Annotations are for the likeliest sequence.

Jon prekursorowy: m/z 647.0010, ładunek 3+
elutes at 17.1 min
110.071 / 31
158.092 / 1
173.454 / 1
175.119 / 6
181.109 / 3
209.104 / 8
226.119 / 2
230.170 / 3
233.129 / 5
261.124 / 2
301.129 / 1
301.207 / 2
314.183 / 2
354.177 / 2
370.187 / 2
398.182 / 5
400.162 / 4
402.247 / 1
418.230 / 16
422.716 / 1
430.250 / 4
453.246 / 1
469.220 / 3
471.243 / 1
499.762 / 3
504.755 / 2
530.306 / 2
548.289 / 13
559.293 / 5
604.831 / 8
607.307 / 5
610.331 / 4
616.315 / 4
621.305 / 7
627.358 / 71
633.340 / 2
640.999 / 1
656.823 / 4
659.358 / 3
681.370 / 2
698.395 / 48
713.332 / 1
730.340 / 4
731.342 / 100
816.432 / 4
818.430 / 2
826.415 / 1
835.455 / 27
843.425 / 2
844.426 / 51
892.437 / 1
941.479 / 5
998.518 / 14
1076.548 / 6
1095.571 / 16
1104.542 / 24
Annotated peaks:
y(1) 175.119
y(3) 402.247
y(4) 530.306
y(5) 627.358
y(5)(2+) 314.183
y(6) 698.395
y(7) 835.455
y(7)(2+) 418.230
y(8) 998.518
y(8)(2+) 499.762
y(9) 1095.571
y(9)(2+) 548.289
y(10)(2+) 604.831
b(1) 301.207
b(2) 430.250
b(3) 559.293
b(4) 616.315
b(5) 731.342
b(6) 844.426
b(7) 941.479
b(8) 1104.542
b(9)(2+) 621.305
b(10)(2+) 656.823
y(1)-17 158.092
y(5)-17 610.331
y(6)-17 681.370
y(7)-17 818.430
b(5)-18 713.332
b(6)-18 826.415
a(6) 816.432
a(8) 1076.548
p-18(3+) 640.999
int. HA-28 181.109
int. HA 209.104
int. PQ 226.119
int. PY-28 233.129
int. PY 261.124
int. YH 301.129
int. PQQ 354.177
int. PYH 398.182
int. PQQV 453.246
int. PYHA 469.220
immonium H 110.071
tag ion 230.170
Peptide: (+229.16)-AEEGDIPYHAPQQVR
Est. probability: 99%
Modified residues: a TMT 6/10/11-plex tag on the N-terminus | Formula: C82[13C]4H132N23[15N]O27 | Monoisotopic mass: 1937.9798 Da | Share of listed intensity explained: 95% | Bonds covered: 13 of 14 | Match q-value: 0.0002 | From protein: IQ domain-containing protein N (IQCN, Q9H0B3) | Protein positions: 158-172

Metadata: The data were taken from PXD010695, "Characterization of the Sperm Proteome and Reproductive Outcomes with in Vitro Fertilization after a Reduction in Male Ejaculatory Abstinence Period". Material from Homo sapiens was analysed. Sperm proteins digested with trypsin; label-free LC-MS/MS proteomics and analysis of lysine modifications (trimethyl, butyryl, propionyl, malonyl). Recorded for this sample: material: sperm from semen; clinical group: normal. Cleaved with trypsin. The fragmentation method was HCD, and the measurements were made on Orbitrap Fusion.